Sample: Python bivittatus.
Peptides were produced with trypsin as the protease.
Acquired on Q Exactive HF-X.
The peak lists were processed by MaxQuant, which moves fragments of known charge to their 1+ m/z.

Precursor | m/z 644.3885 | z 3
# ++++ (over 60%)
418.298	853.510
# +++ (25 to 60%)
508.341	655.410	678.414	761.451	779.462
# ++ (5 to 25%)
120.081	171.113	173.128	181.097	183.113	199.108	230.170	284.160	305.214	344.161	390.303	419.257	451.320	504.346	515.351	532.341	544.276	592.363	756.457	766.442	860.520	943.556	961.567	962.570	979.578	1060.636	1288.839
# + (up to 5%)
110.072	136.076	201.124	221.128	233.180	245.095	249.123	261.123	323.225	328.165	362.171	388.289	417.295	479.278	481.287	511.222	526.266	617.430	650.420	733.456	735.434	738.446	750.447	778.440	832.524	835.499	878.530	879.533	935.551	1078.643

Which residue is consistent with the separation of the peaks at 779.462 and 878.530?
The gap equals 99.068 and corresponds to valine (V), which has a residue mass of 99.068.

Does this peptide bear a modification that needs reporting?
Yes, as follows: a TMTpro tag on the N-terminus and a TMTpro tag on K12.

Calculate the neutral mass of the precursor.
1930.144 Da, the result of (m/z minus 1.00728) times 3.

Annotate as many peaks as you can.
y1: 451.320
y2: 508.341
y3: 655.410
y4: 756.457
y5: 853.510
b1: 418.298
b2: 515.351
b3: 678.414
b4: 779.462
b5: 878.530
b6: 979.578
b7: 1078.643
y4-H2O: 738.446
y5-H2O: 835.499
y6-NH3: 935.551
b4-H2O: 761.451
b5-H2O: 860.520
b6-H2O: 961.567
b7-H2O: 1060.636
a1: 390.303
a3: 650.420
internal PT-CO: 171.113
internal TV-CO: 173.128
internal PT-H2O: 181.097
internal TV-H2O: 183.113
internal PT: 199.108
internal TV: 201.124
internal TF-CO: 221.128
internal TF: 249.123
internal PY: 261.123
internal PYT-H2O: 344.161
internal PYT: 362.171
Imm-F: 120.081
Imm-Y: 136.076
cleaved tag: 305.214

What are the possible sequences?
[+304.2071]-IPYTVTVPTFGK[+304.2071] (confidence 99%)

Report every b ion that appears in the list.
b1, b2, b3, b4, b5, b6 and b7.

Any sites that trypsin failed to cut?
The peptide contains none.